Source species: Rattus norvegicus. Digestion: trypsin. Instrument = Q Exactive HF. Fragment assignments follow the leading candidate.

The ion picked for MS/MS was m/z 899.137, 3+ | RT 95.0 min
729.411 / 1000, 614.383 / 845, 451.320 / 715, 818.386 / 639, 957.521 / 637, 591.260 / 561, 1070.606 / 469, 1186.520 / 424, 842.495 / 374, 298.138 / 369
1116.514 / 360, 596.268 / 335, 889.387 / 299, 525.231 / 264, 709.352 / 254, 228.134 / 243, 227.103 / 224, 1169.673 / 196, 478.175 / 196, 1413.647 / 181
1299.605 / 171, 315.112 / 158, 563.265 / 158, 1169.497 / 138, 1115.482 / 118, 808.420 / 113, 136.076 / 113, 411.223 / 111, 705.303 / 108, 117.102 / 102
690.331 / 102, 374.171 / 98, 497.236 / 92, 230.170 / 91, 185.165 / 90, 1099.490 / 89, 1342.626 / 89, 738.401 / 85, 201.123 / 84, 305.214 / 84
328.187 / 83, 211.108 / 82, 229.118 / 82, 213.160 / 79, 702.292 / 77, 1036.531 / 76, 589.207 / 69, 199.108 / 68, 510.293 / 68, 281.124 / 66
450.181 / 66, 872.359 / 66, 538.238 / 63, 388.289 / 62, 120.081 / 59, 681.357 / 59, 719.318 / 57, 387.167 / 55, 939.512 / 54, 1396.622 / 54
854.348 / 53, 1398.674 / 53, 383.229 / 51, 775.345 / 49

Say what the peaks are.
729.411 is y3; 614.383 is y2; 451.320 is y1; 818.386 is b7; 957.521 is y5; 591.260 is internal PGC[Carbamidomethyl]YL; 1070.606 is y6; 842.495 is y4; 298.138 is internal PEA; 1116.514 is b10; 596.268 is internal PSNPEA; 525.231 is internal PSNPE; 228.134 is b2; 227.103 is internal PE; 1169.673 is y7; 478.175 is internal PGC[Carbamidomethyl]Y; 1413.647 is b13; 315.112 is internal PGC[Carbamidomethyl]; 136.076 is imm Y; 411.223 is internal PEAI; 705.303 is b6; 185.165 is internal IV-CO; 1099.490 is b10-NH3; 201.123 is internal LD-CO; 305.214 is tag ion; 328.187 is internal VLD; 211.108 is b2-NH3; 229.118 is internal LD; 213.160 is internal IV; 199.108 is internal PE-CO; 510.293 is internal PEAIV; 939.512 is y14++; 1396.622 is b13-NH3

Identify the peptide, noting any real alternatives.
#1 VQPGC[Carbamidomethyl]YLPSNPEAIVLDIDYK[TMTpro] (0.99)

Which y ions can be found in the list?
y1, y2, y3, y4, y5, y6, y7 and y14.

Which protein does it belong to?
Phosphatidylinositol 4-kinase alpha (Pi4ka, O08662), residues 1764 to 1784; number of other genes with the same peptide: 1.

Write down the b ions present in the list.
b2, b6, b7, b10 and b13.

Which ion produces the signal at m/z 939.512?
At m/z 939.512: y14++, corresponding to the last 14 residues (PSNPEAIVLDIDYK), charge 2+.